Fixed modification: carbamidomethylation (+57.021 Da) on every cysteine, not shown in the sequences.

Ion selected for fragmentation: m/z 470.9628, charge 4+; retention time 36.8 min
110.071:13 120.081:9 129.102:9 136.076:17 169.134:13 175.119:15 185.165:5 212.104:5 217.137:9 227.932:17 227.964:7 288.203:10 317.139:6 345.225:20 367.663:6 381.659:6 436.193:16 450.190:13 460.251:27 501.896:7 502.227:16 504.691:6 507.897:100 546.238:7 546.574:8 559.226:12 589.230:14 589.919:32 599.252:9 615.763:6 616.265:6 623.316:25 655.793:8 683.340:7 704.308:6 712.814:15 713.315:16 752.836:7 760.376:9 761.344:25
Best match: IMDPNIVGNEHYDVAR + a calcium ion in place of two protons (+37.947 Da) (site open), strong, 90%
Organism: Mus musculus
Neutral mass: 1879.822 Da
Annotated peaks: 110.071: Imm-H; 136.076: Imm-Y; 175.119: y1; 212.104: internal PN; 217.137: a2; 345.225: y3; 460.251: y4; 507.897: y13 3+; 546.238: y14 3+; 546.574: y14 3+ isotope; 589.919: y15 3+; 599.252: y10 2+; 623.316: y5; 655.793: y11 2+; 704.308: y12-NH3 2+; 712.814: y12 2+; 713.315: y12 2+ isotope; 752.836: y13-NH3 2+; 760.376: y6; 761.344: y13 2+

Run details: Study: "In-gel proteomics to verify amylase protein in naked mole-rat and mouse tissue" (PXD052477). Organisms in this study: Mus musculus and Heterocephalus glaber. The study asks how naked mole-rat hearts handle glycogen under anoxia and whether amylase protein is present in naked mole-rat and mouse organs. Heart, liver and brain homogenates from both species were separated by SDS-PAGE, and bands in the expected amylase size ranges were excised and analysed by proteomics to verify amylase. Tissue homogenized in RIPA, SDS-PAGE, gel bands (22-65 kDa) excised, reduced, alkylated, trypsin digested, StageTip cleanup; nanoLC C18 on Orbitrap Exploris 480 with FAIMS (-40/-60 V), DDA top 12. Experimental condition: extract: in-gel tryptic digest. enzyme=trypsin. Fragmentation by HCD; spectra measured on Orbitrap Exploris 480.